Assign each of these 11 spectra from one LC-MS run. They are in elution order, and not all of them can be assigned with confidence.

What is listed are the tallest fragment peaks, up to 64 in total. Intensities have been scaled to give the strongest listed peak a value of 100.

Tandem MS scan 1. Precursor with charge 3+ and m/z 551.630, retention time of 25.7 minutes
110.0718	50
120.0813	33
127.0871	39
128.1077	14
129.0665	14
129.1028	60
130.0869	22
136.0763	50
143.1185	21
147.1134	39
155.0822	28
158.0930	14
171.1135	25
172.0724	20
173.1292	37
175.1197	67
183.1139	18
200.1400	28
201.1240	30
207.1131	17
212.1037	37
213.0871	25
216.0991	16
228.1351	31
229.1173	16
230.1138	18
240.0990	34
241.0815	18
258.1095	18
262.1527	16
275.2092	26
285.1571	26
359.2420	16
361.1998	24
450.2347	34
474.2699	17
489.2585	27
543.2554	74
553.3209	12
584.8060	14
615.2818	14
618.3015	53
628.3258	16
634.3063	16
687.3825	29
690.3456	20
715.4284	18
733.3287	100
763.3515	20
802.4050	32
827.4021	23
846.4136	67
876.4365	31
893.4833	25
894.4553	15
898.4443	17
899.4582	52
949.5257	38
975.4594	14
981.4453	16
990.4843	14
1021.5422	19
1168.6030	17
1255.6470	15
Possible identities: {"IGNLSFQSYRPN[Deamidated]KK": "probable"}
Bond coverage: 8 of 13
Explained peaks:
120.0813 Imm-F
129.1028 y1-H2O
130.0869 y1-NH3
136.0763 Imm-Y
143.1185 a2
147.1134 y1
171.1135 b2
275.2092 y2
285.1571 b3
584.8060 y9(2+)
628.3258 y10(2+)
893.4833 y7
1021.5422 y8
1168.6030 y9
1255.6470 y10

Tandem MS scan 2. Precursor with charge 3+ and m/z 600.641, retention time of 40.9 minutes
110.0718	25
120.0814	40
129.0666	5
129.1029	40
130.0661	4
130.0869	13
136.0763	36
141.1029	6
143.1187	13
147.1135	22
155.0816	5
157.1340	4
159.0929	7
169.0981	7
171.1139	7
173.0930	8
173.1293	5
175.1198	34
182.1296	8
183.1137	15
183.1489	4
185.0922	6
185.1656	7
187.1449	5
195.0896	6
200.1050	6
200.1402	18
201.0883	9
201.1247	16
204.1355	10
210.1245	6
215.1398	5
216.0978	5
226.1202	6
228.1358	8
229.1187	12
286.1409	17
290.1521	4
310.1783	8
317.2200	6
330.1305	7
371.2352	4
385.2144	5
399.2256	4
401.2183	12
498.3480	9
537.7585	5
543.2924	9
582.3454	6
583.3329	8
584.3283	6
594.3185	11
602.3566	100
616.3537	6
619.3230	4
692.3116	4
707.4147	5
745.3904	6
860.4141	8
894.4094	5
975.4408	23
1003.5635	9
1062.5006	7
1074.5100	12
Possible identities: {"QVVGLDLVDDESKPER isolated at M+1": "probable"}
Bond coverage: 7 of 15
Explained peaks:
175.1198 y1
200.1402 a2
210.1245 b2-H2O
228.1358 b2
286.1409 int GLD
310.1783 b3-NH3
330.1305 int VDD
399.2256 int GLDL
401.2183 y3
537.7585 y9(2+)
707.4147 b7-H2O
745.3904 y6
860.4141 y7
975.4408 y8
1074.5100 y9

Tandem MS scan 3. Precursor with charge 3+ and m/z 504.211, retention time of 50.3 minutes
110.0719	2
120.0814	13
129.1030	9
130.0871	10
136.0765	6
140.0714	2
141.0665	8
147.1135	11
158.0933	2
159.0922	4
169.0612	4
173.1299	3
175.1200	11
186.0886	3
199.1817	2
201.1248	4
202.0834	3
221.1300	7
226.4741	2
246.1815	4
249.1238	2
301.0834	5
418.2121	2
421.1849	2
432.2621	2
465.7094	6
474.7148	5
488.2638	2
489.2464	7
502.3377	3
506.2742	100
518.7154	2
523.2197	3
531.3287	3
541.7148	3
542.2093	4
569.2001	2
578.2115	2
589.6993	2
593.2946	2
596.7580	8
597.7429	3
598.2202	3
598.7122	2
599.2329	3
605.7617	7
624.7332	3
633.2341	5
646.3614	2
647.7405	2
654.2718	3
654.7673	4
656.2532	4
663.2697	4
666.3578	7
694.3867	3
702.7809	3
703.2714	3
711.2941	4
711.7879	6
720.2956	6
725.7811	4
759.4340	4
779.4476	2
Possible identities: {"ANDFDLMYEQVK with a calcium ion in place of two protons (+37.947 Da) (unlocalised)": "probable"}
Explained peaks:
120.0814 Imm-F
129.1030 y1-H2O
130.0871 y1-NH3
136.0765 Imm-Y
147.1135 y1
158.0933 a2
169.0612 b2-NH3
186.0886 b2
246.1815 y2
523.2197 y8-H2O(2+)
596.7580 y9-H2O(2+)
605.7617 y9(2+)
654.2718 y10-H2O(2+)
654.7673 y10-NH3(2+)
663.2697 y10(2+)
711.2941 y11-H2O(2+)
711.7879 y11-NH3(2+)
720.2956 y11(2+)

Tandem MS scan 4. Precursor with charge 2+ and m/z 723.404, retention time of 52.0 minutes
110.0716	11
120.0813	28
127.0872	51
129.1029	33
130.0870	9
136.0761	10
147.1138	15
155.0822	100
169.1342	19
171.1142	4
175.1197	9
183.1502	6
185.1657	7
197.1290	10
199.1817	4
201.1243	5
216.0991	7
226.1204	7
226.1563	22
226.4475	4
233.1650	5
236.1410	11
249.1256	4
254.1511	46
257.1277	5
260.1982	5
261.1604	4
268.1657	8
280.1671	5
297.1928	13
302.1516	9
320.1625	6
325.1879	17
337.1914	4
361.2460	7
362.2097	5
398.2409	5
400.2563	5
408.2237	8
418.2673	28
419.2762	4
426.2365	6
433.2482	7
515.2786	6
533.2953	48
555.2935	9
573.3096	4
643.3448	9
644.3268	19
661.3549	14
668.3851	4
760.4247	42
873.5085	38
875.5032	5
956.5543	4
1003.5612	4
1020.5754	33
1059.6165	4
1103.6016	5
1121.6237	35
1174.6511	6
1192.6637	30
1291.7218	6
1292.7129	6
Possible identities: {"GPVATFIVQN[Deamidated]GTLK": "secure"}
Bond coverage: 12 of 13
Explained peaks:
120.0813 Imm-F
127.0872 a2
129.1029 y1-H2O
130.0870 y1-NH3
147.1138 y1
155.0822 b2
169.1342 int PV-CO
171.1142 int VA
197.1290 int PV
226.1563 a3
233.1650 int FI-CO
236.1410 b3-H2O
249.1256 int TF
254.1511 b3
260.1982 y2
261.1604 int FI
268.1657 int PVA
297.1928 a4
302.1516 int ATF-H2O
320.1625 int ATF
325.1879 b4
361.2460 y3
362.2097 int TFI
398.2409 a5
400.2563 y4-H2O
408.2237 b5-H2O
418.2673 y4
426.2365 b5
433.2482 int ATFI
533.2953 y5
555.2935 b6-H2O
573.3096 b6
643.3448 y6-H2O
644.3268 y6-NH3
661.3549 y6
668.3851 b7-H2O
760.4247 y7
873.5085 y8
1020.5754 y9
1121.6237 y10
1174.6511 y11-H2O
1192.6637 y11
1291.7218 y12

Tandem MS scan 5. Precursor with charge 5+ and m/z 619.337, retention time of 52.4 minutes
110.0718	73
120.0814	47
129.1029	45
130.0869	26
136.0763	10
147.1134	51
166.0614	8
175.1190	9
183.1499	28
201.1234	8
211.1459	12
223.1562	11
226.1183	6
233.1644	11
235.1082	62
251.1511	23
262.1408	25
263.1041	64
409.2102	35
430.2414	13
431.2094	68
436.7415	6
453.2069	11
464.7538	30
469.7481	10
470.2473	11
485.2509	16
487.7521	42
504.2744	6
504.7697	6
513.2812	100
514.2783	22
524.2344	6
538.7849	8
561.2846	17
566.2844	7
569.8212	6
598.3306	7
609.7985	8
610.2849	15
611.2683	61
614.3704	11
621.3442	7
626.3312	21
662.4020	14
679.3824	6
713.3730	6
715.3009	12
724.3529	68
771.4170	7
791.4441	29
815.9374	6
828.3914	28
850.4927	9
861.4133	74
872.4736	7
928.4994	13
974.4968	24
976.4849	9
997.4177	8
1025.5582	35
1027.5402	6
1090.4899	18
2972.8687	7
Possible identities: {"LNHHLSGLFGVSSLAW[Oxidation]TGHLVHVAIPASR": "outside chance"}
Explained peaks:
110.0718 Imm-H
120.0814 Imm-F
175.1190 y1
430.2414 y4
436.7415 b8(2+)
538.7849 b10(2+)
614.3704 y6
679.3824 y13(2+)
771.4170 y14-H2O(2+)
815.9374 y15(2+)
850.4927 y8
872.4736 b8

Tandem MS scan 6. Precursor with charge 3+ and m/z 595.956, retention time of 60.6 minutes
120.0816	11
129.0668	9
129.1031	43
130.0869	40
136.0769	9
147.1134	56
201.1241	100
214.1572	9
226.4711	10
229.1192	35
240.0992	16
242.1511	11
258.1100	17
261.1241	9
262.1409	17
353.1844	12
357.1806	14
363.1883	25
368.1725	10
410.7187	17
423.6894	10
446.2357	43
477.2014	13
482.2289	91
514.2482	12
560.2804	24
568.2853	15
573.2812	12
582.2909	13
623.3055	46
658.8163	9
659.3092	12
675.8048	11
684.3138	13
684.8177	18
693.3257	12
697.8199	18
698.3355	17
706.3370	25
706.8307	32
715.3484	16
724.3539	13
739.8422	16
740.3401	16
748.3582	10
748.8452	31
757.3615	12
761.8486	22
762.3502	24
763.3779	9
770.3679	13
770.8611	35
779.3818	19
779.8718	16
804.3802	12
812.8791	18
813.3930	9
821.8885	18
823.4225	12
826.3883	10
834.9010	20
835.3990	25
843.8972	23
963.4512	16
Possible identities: {"VEQLLNLDVTPYTDK with a calcium ion in place of two protons (+37.947 Da); the site is not settled": "probable"}
Explained peaks:
129.1031 y1-H2O
130.0869 y1-NH3
136.0769 Imm-Y
147.1134 y1
201.1241 a2
214.1572 int QL-CO
229.1192 b2
240.0992 int EQ-H2O
242.1511 int QL
258.1100 int EQ
261.1241 int PY
262.1409 y2
357.1806 b3
363.1883 y3
477.2014 int PYTD
623.3055 y5
706.3370 y6-H2O
706.8307 y12-NH3(2+)
715.3484 y12(2+)
724.3539 y6
770.3679 y13-H2O(2+)
770.8611 y13-NH3(2+)
779.3818 y13(2+)
823.4225 y7
834.9010 y14-H2O(2+)
835.3990 y14-H2O(2+) iso1
843.8972 y14(2+)
963.4512 b8

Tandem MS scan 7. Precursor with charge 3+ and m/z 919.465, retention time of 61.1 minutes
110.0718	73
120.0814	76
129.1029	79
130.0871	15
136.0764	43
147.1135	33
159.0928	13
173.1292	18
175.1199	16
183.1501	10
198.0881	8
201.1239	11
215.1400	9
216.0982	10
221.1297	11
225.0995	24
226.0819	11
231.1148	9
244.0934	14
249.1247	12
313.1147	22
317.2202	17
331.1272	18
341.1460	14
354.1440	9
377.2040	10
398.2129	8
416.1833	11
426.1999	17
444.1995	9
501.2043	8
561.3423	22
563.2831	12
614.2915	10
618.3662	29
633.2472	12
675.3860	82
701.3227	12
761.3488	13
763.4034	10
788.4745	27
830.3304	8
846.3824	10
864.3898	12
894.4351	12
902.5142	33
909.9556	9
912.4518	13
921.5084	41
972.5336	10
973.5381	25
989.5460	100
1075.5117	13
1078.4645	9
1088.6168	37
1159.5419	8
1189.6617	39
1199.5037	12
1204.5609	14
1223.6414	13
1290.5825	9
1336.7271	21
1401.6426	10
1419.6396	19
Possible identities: {"ENSLKPQDYEGGTFTVSNLGGPFGIK isolated at M+1": "probable"}
Bond coverage: 16 of 25
Explained peaks:
120.0814 Imm-F
129.1029 y1-H2O
130.0871 y1-NH3
136.0764 Imm-Y
147.1135 y1
173.1292 int SL-CO
201.1239 int SL
216.0982 a2
221.1297 int TF-CO
226.0819 b2-H2O
231.1148 int TF-H2O
244.0934 b2
249.1247 int TF
313.1147 b3-H2O
317.2202 y3
331.1272 b3
341.1460 int PQD
426.1999 b4-H2O
561.3423 y5
618.3662 y6
675.3860 y7
701.3227 b13-H2O(2+)
788.4745 y8
894.4351 b8-H2O
902.5142 y9
912.4518 b8
989.5460 y10
1075.5117 b9
1088.6168 y11
1189.6617 y12
1204.5609 b10
1336.7271 y13
1401.6426 b13-H2O
1419.6396 b13

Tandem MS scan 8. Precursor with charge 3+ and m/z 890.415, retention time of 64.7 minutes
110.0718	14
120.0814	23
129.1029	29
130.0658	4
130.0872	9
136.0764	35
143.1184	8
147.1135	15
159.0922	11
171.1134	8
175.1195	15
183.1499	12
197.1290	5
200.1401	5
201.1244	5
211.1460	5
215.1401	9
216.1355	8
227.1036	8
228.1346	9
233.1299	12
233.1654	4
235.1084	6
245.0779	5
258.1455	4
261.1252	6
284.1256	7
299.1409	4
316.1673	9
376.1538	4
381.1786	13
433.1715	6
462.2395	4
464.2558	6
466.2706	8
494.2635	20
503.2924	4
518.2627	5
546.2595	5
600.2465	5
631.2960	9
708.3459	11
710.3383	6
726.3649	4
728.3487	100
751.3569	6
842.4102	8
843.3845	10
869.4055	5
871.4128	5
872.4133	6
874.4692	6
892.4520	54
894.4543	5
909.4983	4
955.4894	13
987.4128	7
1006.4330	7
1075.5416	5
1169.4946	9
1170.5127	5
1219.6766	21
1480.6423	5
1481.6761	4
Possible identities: {"FSVQPPGEIPYN[Deamidated]GIYYDPPEEEK": "probable"}
Bond coverage: 10 of 22
Explained peaks:
120.0814 Imm-F
129.1029 y1-H2O
130.0658 y2-NH3(2+)
130.0872 y1-NH3
136.0764 Imm-Y
147.1135 y1
235.1084 b2
258.1455 y2-H2O
284.1256 int PGE
316.1673 b3-H2O
376.1538 int PYN[Deamidated]
381.1786 int PPGE
433.1715 int PYN[Deamidated]G
462.2395 b4
494.2635 int PPGEI
546.2595 int PYN[Deamidated]GI
631.2960 y5
710.3383 y6-H2O
728.3487 y6
842.4102 b8
843.3845 y7
955.4894 b9
1006.4330 y8
1169.4946 y9

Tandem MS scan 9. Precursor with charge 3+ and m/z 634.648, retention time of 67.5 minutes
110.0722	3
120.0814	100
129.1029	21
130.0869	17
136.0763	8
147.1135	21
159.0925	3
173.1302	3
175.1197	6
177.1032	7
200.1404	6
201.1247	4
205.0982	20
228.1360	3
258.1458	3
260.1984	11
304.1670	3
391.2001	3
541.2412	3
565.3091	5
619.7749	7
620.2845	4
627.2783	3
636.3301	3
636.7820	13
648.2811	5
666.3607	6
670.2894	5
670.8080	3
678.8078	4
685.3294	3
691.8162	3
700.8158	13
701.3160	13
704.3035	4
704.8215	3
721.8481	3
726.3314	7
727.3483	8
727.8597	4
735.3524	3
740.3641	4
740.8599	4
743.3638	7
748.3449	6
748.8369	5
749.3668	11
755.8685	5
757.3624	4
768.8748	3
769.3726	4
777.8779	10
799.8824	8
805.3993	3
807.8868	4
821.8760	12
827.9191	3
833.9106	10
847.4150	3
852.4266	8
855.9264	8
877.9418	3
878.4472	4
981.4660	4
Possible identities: {"FGVTPTFLANADQLEIK + a calcium ion in place of two protons (+37.947 Da) (site open)": "uncertain"}
Explained peaks:
120.0814 Imm-F
129.1029 y1-H2O
130.0869 y1-NH3
147.1135 y1
173.1302 int VT-CO
177.1032 a2
201.1247 int VT
205.0982 b2
258.1458 int GVT
260.1984 y2
304.1670 b3
740.3641 y13-H2O(2+)
740.8599 y13-NH3(2+)
749.3668 y13(2+)
877.9418 y16(2+)
878.4472 y16(2+) iso1

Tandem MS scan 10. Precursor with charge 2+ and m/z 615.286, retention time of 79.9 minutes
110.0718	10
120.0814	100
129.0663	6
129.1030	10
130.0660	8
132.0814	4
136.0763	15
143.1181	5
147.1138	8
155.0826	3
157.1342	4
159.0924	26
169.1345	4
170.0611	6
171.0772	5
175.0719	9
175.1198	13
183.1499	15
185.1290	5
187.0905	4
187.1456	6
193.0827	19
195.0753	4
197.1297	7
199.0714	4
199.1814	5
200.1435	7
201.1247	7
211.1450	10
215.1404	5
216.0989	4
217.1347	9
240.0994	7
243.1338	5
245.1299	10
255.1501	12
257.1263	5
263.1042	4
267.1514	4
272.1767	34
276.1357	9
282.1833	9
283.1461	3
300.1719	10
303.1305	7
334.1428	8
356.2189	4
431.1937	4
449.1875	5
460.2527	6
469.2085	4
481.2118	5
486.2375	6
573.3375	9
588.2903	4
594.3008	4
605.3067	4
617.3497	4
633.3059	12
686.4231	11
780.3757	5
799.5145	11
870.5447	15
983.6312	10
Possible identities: {"WLADFFQQSS isolated at M+1": "secure"}
Bond coverage: 5 of 9
Explained peaks:
120.0814 Imm-F
159.0924 Imm-W
175.0719 y2-H2O
193.0827 y2
272.1767 a2
300.1719 b2
303.1305 y3-H2O
334.1428 int ADF
431.1937 y4-H2O
481.2118 int ADFF
486.2375 b4
605.3067 a5
633.3059 b5
780.3757 b6

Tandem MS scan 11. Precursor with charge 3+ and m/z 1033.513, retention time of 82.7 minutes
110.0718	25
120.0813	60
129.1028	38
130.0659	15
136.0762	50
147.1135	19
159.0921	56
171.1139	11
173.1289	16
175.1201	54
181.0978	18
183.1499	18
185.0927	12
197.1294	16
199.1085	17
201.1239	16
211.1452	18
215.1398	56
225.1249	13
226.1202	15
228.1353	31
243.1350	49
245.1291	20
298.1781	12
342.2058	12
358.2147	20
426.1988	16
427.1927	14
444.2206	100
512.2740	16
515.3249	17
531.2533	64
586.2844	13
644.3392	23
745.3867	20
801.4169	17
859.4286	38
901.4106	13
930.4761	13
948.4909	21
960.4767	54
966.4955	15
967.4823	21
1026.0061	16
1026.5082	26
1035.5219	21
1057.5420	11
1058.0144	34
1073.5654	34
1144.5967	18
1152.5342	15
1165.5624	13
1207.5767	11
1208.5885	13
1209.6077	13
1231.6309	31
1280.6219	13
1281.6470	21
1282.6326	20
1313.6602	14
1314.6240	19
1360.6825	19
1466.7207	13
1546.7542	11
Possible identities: {"TTTGTPFLFPTTGTGAWESALTNTLSPGDR isolated at M+1": "probable"}
Bond coverage: 13 of 29; Protein: alanine--glyoxylate transaminase (CFC21_102501, A0A9R1M5L6)
Explained peaks:
120.0813 Imm-F
159.0921 Imm-W
171.1139 int TP-CO
173.1289 int LS-CO
175.1201 y1
181.0978 int TP-H2O
185.0927 b2-H2O
197.1294 int LT-H2O
199.1085 int TP
201.1239 int LS
215.1398 int LT
245.1291 int PF
298.1781 int LSP
358.2147 int PFL
427.1927 y4-NH3
444.2206 y4
531.2533 y5
644.3392 y6
745.3867 y7
801.4169 b8-H2O
859.4286 y8
948.4909 b9-H2O
960.4767 y9
966.4955 b9
1058.0144 y21-NH3(2+)
1073.5654 y10
1144.5967 y11
1231.6309 y12
1360.6825 y13
1546.7542 y14

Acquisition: For digestion, trypsin was used. Tandem mass spectra were obtained by HCD.